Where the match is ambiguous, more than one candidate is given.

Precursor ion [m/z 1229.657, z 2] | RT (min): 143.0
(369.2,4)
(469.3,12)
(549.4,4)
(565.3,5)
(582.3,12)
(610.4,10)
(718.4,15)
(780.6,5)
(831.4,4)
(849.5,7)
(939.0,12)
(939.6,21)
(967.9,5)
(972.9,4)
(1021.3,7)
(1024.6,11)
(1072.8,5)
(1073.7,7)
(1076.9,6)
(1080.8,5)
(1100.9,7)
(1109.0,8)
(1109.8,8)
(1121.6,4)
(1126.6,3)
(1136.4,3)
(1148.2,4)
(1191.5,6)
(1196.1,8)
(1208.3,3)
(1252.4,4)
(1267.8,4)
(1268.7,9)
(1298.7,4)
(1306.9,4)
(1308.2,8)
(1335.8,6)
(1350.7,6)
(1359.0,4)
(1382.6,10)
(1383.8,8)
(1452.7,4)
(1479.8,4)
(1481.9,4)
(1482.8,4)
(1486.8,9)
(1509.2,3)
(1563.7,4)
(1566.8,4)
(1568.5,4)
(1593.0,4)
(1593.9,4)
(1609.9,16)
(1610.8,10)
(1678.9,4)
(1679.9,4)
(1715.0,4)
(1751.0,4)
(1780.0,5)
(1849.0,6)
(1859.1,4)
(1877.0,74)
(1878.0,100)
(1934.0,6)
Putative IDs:
1. [+57.0215]-AIAVGIPGIQVDGMDALAVYQATK | 40%
Interpreted peaks: y18+ isotope at 1878.0, y18+ at 1877.0, y15+ at 1609.9, b8-H2O+ at 718.4, y18++ at 939.0, b6+ at 582.3, b5+ at 469.3, y15+ isotope at 1610.8, y5+ at 610.4, y13+ at 1382.6, y22++ at 1109.0, y21++ at 1073.7, b9+ at 849.5, b19+ at 1849.0, b12+ at 1191.5, b6-NH3+ at 565.3, y17+ at 1780.0, b17+ isotope at 1679.9, b17+ at 1678.9, y14+ isotope at 1482.8, y12+ at 1267.8, y18-H2O+ at 1859.1, y14+ at 1481.9, b9-H2O+ at 831.4

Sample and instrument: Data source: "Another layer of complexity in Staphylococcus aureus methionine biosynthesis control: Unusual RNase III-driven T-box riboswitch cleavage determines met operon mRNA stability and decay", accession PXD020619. The biological material was derived from Staphylococcus aureus subsp. aureus str. Newman. Recorded for this sample: strain: Newman; material: cells; medium: chemically defined medium without methionine; treatment: methionine addition after methionine deprivation; dose: 10 mM methionine; time: 240 min after methionine addition; method: Orbitrap Elite, label-free. Cleavage enzyme: trypsin. Fragmentation technique: CID. Expect fragment mass errors of up to 0.5 m/z.